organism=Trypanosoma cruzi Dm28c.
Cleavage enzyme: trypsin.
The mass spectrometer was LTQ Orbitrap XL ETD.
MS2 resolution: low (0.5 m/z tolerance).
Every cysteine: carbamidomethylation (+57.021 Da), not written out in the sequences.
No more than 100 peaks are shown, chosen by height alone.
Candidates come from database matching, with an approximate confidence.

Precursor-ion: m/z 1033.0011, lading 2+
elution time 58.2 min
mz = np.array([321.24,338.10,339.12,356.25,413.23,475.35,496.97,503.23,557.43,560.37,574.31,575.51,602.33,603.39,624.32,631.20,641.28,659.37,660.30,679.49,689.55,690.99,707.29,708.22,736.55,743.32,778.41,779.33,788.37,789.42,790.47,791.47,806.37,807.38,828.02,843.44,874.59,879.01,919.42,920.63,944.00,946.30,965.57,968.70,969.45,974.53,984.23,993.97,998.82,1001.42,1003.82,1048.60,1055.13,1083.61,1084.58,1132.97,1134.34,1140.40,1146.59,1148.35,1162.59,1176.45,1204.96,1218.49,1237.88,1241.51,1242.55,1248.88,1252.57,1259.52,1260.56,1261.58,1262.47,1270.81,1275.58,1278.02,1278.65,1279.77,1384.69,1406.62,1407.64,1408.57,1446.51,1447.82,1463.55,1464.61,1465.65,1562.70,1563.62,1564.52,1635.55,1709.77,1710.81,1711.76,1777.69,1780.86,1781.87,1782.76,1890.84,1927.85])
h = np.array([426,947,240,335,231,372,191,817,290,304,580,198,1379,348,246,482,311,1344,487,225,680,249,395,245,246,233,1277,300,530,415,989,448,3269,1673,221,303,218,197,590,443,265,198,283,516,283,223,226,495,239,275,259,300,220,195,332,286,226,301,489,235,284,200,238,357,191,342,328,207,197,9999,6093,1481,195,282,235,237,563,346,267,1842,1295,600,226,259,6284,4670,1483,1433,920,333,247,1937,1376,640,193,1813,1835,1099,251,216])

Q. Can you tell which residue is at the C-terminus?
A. It is arginine (R).

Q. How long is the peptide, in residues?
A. Residue count: 18.

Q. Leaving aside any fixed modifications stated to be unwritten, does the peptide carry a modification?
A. No modifications to list.

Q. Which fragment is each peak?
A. 338.10 = b3-H2O | 356.25 = b3 | 413.23 = y4-NH3 | 503.23 = b4 | 574.31 = a5 | 602.33 = b5 | 603.39 = b5 M+1 | 641.28 = b6-H2O | 659.37 = b6 | 660.30 = b6 M+1 | 778.41 = a7 | 788.37 = b7-H2O | 790.47 = y7 | 791.47 = y7 M+1 | 806.37 = b7 | 807.38 = b7 M+1 | 919.42 = y8 | 1048.60 = y9 | 1146.59 = b10 | 1162.59 = y10 | 1241.51 = y11-H2O | 1259.52 = y11 | 1260.56 = y11 M+1 | 1275.58 = b11 | 1406.62 = y12 | 1407.64 = y12 M+1 | 1463.55 = y13 | 1464.61 = y13 M+1 | 1562.70 = y14 | 1563.62 = y14 M+1 | 1709.77 = y15 | 1710.81 = y15 M+1 | 1777.69 = b16 | 1780.86 = y16 | 1781.87 = y16 M+1 | 1890.84 = b17 | 1927.85 = y17

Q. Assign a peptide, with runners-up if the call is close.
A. HFAFVGFPNEETCVAALR
Confidence: 0.99